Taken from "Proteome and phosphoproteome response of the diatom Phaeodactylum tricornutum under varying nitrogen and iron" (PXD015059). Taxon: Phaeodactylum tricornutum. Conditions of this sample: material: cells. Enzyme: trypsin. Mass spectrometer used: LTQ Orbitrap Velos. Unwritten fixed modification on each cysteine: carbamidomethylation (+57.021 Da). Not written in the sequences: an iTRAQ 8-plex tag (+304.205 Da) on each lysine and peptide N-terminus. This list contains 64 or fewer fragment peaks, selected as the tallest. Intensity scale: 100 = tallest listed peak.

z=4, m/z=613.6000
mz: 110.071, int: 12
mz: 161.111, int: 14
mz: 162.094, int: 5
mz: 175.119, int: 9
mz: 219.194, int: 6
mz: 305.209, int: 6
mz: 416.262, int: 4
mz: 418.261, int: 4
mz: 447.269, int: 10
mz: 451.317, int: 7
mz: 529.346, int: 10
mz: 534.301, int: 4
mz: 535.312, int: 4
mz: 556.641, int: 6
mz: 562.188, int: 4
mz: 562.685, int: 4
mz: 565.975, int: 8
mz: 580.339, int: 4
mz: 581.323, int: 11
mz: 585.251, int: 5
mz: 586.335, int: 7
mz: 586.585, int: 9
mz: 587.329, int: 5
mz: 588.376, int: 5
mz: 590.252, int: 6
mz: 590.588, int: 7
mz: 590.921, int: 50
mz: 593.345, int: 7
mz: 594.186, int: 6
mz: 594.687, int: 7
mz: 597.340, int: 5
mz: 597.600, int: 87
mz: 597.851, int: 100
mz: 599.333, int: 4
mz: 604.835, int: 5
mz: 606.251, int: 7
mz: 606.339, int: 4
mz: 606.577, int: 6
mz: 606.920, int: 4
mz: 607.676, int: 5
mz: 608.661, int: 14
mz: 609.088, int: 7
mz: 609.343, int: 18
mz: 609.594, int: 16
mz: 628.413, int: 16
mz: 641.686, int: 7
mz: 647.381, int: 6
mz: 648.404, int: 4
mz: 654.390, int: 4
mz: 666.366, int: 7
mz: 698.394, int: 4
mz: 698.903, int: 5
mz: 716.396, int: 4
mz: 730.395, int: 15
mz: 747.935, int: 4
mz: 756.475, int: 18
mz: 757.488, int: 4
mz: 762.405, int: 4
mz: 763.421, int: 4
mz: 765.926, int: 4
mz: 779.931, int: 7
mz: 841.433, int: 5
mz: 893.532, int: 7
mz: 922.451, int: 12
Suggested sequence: VRPIPTSM(ox)EQVHQVLAVAR
Conf.: 0.99
Other contenders: none found
Modifications: oxidation on M8
Calculated monoisotopic mass: 2450.3735 Da
Intensity explained: 55%
Backbone bonds with an ion: 9 of 18
Source protein: Mediator of RNA polymerase II transcription subunit 4 (MED4, A0A8J9T6L9)
Location: 66-84
Taxon: Phaeodactylum tricornutum
Fragment ions:
110.07,imm H
175.12,y1
416.26,y4
447.27,y8(2+)
529.35,y5
565.98,b12(3+)
597.60,p-CH4SO(4+)
597.85,p-CH4SO(4+) M+1
608.66,b13(3+)
609.34,p-NH3(4+)
609.59,p-NH3(4+) M+1
628.41,y6
641.69,b14(3+)
666.37,b9(2+)
730.40,b10(2+)
756.48,y7
779.93,b11(2+)
841.43,y15(2+)
893.53,y8